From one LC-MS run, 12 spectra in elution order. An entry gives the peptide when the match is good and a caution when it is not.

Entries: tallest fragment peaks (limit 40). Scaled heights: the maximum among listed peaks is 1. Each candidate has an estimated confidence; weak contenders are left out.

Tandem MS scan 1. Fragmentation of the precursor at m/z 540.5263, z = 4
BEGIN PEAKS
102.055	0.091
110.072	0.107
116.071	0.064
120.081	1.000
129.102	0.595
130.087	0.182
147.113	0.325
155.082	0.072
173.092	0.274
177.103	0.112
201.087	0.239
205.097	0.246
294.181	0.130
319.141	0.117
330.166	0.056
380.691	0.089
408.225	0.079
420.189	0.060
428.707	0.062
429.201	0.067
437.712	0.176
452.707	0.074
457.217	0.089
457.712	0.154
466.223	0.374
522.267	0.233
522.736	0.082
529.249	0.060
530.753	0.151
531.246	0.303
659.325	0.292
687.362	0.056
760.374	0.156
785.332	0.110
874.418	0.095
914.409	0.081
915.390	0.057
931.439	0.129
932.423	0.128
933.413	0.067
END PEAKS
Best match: AEELKKEQDTSSHLERMK
Match confidence: tentative, 55%
Lower-ranked matches: AEELKKEQDTSAHLERM(+15.99)K (doubtful, 5%)
More than one sequence is compatible with the scan.
Fragment ions under the best match: {"102.055": "imm(E)", "110.072": "imm(H)", "129.102": "y1-H2O+", "130.087": "y1-NH3+", "147.113": "y1+", "173.092": "a2+", "201.087": "b2+"}

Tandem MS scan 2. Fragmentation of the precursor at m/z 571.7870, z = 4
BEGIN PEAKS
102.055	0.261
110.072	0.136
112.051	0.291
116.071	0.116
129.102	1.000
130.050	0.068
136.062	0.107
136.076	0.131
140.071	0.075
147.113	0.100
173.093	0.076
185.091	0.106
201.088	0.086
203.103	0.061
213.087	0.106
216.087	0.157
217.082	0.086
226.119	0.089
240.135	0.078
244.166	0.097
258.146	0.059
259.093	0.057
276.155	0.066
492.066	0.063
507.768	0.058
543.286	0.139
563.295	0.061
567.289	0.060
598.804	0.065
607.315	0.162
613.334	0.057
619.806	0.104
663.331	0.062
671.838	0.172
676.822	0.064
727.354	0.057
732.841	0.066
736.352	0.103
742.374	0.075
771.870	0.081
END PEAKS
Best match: KRQAEEAEEQANTHMSRLR
Match confidence: fairly confident, 90%
Modified residues: none; Molecular formula: C91H154N34O33S; Theoretical neutral mass: 2283.1138 Da
Fragment ions: {"102.055": "imm(E)", "110.072": "imm(H)", "507.768": "y8++", "543.286": "y9++", "567.289": "precursor-H2O++++", "598.804": "y10-NH3++", "607.315": "y10++", "613.334": "b5+", "663.331": "y11-NH3++", "671.838": "y11++", "727.354": "y12-H2O++", "736.352": "y12++", "742.374": "b6+", "771.870": "y13++"}

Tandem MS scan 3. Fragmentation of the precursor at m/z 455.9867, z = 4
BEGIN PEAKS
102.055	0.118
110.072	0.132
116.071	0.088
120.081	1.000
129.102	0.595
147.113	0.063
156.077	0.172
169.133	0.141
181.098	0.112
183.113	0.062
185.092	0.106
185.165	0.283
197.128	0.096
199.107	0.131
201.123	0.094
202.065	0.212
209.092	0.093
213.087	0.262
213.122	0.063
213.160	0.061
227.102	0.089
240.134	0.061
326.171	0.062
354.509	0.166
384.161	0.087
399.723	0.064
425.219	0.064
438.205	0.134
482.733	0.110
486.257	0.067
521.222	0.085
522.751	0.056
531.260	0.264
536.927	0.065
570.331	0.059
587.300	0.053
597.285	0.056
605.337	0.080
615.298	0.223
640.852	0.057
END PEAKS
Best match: VIPEGQFMDNKKASEK
Match confidence: tentative, 60%
Fragment ions: {"102.055": "imm(E)", "120.081": "imm(F)", "129.102": "y1-H2O+", "147.113": "y1+", "185.165": "a2+", "213.160": "b2+", "536.927": "y14+++"}
Probably co-isolated: KVEEEFPDLSKHNNH/4 at m/z 456.47, with y1+ 156.077, y3+ 384.161, b4+ 486.257, y4+ 521.222, b5+ 615.298

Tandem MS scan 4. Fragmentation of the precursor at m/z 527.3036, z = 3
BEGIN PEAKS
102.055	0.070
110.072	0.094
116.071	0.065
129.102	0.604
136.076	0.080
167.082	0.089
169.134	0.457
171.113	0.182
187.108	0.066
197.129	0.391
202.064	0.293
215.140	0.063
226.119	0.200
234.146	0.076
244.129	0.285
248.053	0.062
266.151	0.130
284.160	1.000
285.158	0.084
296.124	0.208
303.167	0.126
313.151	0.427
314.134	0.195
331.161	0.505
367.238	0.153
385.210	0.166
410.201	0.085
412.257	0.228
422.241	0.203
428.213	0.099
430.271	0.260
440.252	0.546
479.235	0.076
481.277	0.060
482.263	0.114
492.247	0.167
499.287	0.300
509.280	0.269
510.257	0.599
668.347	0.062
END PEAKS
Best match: KNLEVTVKDLQHR
Match confidence: tentative, 60%
Fragment ions: {"102.055": "imm(E)", "110.072": "imm(H)", "226.119": "b2-NH3+", "284.160": "b5-NH3++", "668.347": "y5+"}

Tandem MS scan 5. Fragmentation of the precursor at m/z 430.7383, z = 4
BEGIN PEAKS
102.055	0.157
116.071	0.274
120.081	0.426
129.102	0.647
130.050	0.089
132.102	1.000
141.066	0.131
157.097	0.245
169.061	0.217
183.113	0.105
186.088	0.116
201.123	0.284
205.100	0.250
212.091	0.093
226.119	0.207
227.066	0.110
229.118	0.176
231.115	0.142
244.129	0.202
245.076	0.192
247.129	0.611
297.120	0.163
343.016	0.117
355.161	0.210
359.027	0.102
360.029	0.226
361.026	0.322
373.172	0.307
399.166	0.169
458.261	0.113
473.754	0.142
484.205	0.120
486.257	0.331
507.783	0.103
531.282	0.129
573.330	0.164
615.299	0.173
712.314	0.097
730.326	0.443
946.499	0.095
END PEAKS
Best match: EGQFIDNKKASEKLL
Match confidence: tentative, 60%
Fragment ions: {"102.055": "a1+", "120.081": "imm(F)", "132.102": "y1+", "169.061": "b2-H2O+", "297.120": "b3-H2O+", "458.261": "int SEKL", "573.330": "y10++"}

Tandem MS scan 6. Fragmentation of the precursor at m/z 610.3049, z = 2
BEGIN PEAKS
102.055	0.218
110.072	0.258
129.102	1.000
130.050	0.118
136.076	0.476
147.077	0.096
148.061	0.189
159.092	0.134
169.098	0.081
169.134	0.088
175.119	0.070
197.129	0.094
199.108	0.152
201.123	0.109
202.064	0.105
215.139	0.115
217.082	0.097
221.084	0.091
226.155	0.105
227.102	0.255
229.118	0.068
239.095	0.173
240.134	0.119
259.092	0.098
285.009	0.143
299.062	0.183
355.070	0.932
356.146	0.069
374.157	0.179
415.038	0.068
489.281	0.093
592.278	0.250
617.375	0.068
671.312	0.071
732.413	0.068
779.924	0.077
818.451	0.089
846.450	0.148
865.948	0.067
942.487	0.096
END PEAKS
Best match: YNELRVAPEE
Match confidence: fairly confident, 90%
Modified residues: none; Molecular formula: C53H82N14O19; Theoretical neutral mass: 1218.5881 Da
Fragment ions: {"102.055": "imm(E)", "130.050": "y1-H2O+", "136.076": "imm(Y)", "148.061": "y1+", "259.092": "y2-H2O+", "356.146": "y3-H2O+", "374.157": "y3+", "818.451": "a7+", "846.450": "b7+", "942.487": "y8+"}

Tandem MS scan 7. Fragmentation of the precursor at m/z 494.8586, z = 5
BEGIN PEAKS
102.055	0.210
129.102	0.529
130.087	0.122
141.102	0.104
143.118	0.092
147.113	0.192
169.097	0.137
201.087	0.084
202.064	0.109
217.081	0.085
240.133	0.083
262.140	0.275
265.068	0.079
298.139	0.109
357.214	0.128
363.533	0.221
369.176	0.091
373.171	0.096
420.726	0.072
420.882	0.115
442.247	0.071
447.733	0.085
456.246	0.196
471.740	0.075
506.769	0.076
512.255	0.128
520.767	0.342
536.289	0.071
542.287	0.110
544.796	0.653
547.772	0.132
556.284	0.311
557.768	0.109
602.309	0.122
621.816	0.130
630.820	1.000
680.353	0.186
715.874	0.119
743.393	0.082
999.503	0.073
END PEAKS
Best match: KEVKEEPAEAVGDWRKNIEDK
Match confidence: confident, 99%
Modified residues: none; Molecular formula: C107H172N30O37; Theoretical neutral mass: 2469.2500 Da; From protein: Troponin I (B9VJM2)
Fragment ions: {"102.055": "imm(E)", "129.102": "y1-H2O+", "130.087": "y1-NH3+", "141.102": "int PA-CO", "147.113": "y1+", "169.097": "int PA", "201.087": "int AE", "240.133": "b2-H2O+", "262.140": "y2+", "298.139": "int EPA", "357.214": "b3+", "363.533": "y8+++", "369.176": "int PAEA", "373.171": "y3-H2O+", "420.726": "b7++", "420.882": "y10+++", "447.733": "b8-NH3++", "456.246": "b8++", "512.255": "b9-NH3++", "520.767": "b9++", "544.796": "y8++", "547.772": "b10-NH3++", "556.284": "b10++", "602.309": "y9++", "621.816": "y10-H2O++", "630.820": "y10++", "680.353": "y11++", "715.874": "y12++", "743.393": "b6+"}

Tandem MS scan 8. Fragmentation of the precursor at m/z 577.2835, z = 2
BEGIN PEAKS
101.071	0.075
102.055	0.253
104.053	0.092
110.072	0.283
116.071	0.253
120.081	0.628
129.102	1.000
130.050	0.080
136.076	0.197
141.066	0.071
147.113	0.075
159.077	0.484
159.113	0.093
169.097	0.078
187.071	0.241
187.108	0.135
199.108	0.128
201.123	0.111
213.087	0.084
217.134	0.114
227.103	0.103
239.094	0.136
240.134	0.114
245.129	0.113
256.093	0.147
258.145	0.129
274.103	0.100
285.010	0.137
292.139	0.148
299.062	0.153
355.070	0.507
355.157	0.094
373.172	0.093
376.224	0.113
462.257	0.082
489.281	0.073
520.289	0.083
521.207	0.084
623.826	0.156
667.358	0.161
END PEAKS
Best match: TGVDNPGHPFI
Match confidence: fairly confident, 90%
Modified residues: none; Molecular formula: C52H76N14O16; Theoretical neutral mass: 1152.5564 Da; From protein: creatine kinase (C7ASM1)
Fragment ions: {"110.072": "imm(H)", "120.081": "imm(F)", "141.066": "b2-H2O+", "159.077": "b2+", "240.134": "b3-H2O+", "258.145": "b3+", "292.139": "int PGH", "373.172": "b4+", "376.224": "y3+", "667.358": "y6+"}

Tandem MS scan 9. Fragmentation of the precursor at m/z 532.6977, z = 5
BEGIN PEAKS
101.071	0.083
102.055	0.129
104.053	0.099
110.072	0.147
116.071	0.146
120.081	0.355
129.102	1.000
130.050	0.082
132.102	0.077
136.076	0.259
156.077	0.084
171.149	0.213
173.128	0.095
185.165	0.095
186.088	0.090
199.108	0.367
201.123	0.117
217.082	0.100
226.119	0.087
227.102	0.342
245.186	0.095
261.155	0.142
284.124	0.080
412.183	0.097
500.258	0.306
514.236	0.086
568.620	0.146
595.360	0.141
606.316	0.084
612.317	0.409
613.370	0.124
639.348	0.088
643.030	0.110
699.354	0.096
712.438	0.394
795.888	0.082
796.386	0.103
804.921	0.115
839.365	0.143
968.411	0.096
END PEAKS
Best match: KVLNASVIPEGQFMDNKKASEKLL
Match confidence: fairly confident, 90%
Modified residues: none; Molecular formula: C118H199N31O36S; Theoretical neutral mass: 2658.4415 Da
Fragment ions: {"101.071": "imm(Q)", "102.055": "imm(E)", "104.053": "imm(M)", "120.081": "imm(F)", "132.102": "y1+", "245.186": "y2+", "284.124": "int PEG", "412.183": "int PEGQ", "595.360": "b6-H2O+", "612.317": "y16+++", "613.370": "b6+", "712.438": "b7+", "804.921": "y14++"}

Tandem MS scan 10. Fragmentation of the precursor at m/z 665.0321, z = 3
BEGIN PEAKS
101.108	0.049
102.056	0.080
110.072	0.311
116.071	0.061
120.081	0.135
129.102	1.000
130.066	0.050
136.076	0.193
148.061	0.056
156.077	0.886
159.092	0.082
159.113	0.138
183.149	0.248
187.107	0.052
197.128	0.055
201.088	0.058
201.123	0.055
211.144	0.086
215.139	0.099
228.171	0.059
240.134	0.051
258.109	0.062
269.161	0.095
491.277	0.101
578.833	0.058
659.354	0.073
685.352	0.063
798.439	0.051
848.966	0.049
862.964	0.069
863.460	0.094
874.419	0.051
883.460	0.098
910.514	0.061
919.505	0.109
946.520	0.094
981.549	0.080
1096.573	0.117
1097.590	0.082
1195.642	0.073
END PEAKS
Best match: KVAEQELVDASERVGLLH
Match confidence: fairly confident, 90%
Modified residues: none; Molecular formula: C86H145N25O29; Theoretical neutral mass: 1992.0640 Da
Fragment ions: {"101.108": "a1+", "102.056": "imm(E)", "110.072": "imm(H)", "156.077": "y1+", "201.088": "int AE", "211.144": "b2-NH3+", "228.171": "b2+", "258.109": "int EQ", "269.161": "y2+", "491.277": "y9++", "659.354": "precursor-NH3+++", "685.352": "b6+", "798.439": "b7+", "862.964": "b16++", "863.460": "b16++ 13C", "883.460": "y16++", "910.514": "y8+", "919.505": "b17++", "981.549": "y9+", "1096.573": "y10+", "1195.642": "y11+"}

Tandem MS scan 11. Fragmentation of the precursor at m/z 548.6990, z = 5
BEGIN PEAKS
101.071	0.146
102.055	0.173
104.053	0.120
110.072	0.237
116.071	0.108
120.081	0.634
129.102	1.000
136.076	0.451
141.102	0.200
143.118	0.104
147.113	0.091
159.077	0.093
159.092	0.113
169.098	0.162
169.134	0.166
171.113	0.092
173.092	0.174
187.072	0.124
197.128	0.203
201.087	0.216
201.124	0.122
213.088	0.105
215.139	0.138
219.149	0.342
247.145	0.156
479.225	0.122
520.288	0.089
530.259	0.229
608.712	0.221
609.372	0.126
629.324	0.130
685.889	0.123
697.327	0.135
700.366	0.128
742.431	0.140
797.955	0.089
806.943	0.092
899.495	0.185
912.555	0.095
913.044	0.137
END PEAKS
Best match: KQADSVAELGEQIDNLQRVKQKLE
Match confidence: fairly confident, 90%
Modified residues: none; Molecular formula: C116H199N35O41; Theoretical neutral mass: 2738.4563 Da
Fragment ions: {"101.071": "imm(Q)", "102.055": "imm(E)", "120.081": "b2-H2O++", "530.259": "b5+", "629.324": "b6+", "685.889": "y11++", "700.366": "b7+", "742.431": "y12++", "797.955": "y13-NH3++", "899.495": "y15++"}

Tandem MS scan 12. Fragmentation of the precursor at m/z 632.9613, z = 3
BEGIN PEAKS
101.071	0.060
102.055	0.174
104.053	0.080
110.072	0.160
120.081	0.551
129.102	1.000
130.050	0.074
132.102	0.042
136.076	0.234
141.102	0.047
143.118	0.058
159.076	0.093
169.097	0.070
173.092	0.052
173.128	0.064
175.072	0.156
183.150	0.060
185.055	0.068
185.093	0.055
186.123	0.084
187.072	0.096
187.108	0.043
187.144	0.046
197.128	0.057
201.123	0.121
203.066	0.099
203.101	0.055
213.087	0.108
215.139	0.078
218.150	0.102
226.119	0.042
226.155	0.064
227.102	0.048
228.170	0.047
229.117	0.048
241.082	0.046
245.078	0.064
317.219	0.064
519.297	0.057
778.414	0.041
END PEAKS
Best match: DSDGDGKIGADEFAAMVKA
Match confidence: tentative, 60%
Fragment ions: {"102.055": "imm(E)", "104.053": "imm(M)", "120.081": "imm(F)", "175.072": "a2+", "185.055": "b2-H2O+", "201.123": "y2-NH3+", "203.066": "b2+", "218.150": "y2+", "317.219": "y3+", "519.297": "y5+"}

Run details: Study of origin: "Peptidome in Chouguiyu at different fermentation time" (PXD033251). Species: Siniperca chuatsi. The study profiles the peptidome of Chouguiyu, a traditional fermented mandarin fish, after 0, 4 and 8 days of fermentation, with three samples per time point. It aims to identify ACE inhibitory peptides, their precursor proteins, and the microbes whose proteases may form them. Sample details: material: fermented fish (Chouguiyu); treatment: spontaneous fermentation; time: 8 days fermentation; extract: peptide extract (0.01 M HCl, ethanol deproteinised). The spectra come from peptides that were not subjected to protease digestion. Tandem mass spectra were obtained on Q Exactive HF by means of HCD fragmentation.